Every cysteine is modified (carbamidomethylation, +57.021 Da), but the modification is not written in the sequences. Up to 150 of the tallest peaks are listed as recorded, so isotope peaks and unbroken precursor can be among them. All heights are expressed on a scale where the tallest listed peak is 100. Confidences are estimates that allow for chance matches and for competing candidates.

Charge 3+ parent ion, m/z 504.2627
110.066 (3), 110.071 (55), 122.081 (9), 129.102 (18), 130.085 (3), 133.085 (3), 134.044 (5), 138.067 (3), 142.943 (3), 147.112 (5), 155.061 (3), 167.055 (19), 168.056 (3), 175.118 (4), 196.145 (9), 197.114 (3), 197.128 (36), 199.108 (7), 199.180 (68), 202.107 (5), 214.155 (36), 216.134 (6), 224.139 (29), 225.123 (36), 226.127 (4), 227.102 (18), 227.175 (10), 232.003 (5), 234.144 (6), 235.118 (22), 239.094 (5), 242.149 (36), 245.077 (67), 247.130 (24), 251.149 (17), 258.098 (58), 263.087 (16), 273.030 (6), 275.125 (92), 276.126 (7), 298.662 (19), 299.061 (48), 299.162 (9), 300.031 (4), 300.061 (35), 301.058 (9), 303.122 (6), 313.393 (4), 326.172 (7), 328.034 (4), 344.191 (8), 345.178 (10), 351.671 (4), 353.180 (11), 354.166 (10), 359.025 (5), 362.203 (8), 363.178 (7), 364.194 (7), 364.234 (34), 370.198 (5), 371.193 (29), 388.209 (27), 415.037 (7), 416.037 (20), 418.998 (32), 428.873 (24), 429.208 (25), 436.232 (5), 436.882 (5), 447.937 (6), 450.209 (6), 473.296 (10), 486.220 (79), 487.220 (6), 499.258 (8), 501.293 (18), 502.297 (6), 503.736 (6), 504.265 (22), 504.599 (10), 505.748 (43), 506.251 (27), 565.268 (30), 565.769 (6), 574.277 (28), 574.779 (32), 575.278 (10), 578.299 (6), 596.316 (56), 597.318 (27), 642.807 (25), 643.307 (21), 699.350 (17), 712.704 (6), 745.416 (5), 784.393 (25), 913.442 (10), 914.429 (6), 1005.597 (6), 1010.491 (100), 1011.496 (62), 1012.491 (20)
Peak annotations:
147.112 → y1
234.144 → y2
362.203 → y3
499.258 → y4
596.316 → y5
298.662 → y5++
784.393 → y7
913.442 → y8
1010.491 → y9
574.277 → y10++
642.807 → y11++
428.873 → y11+++
699.350 → y12++
227.175 → b2
364.234 → b3
501.293 → b4
251.149 → b4++
364.194 → b6++
129.102 → y1-H2O
130.085 → y1-NH3
216.134 → y2-H2O
344.191 → y3-H2O
345.178 → y3-NH3
578.299 → y5-H2O
565.268 → y10-H2O++
242.149 → b4-H2O++
199.180 → a2
473.296 → a4
504.265 → prec+++
363.178 → PHQ internal
388.209 → IHH internal
450.209 → PHQS internal
110.071 → H immonium
299.162 → y5++ iso1
429.208 → y11+++ iso1
502.297 → b4 iso1
504.599 → prec+++ iso1
565.769 → y10-H2O++ iso1
574.779 → y10++ iso1
575.278 → y10++ iso2
597.318 → y5 iso1
643.307 → y11++ iso1
1011.496 → y9 iso1
1012.491 → y9 iso2
Sequence: IIHHPESTPHQSK
Conf.: 99%
Modified residues: none; Bond coverage: 11 of 12; From protein: Beta-taxilin (TXLNB, Q8N3L3); Location: 509-521; Protein's organism: Homo sapiens; Order taken from the database: S7-T8

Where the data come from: The sample was sourced from Homo sapiens. Acquired with HCD fragmentation.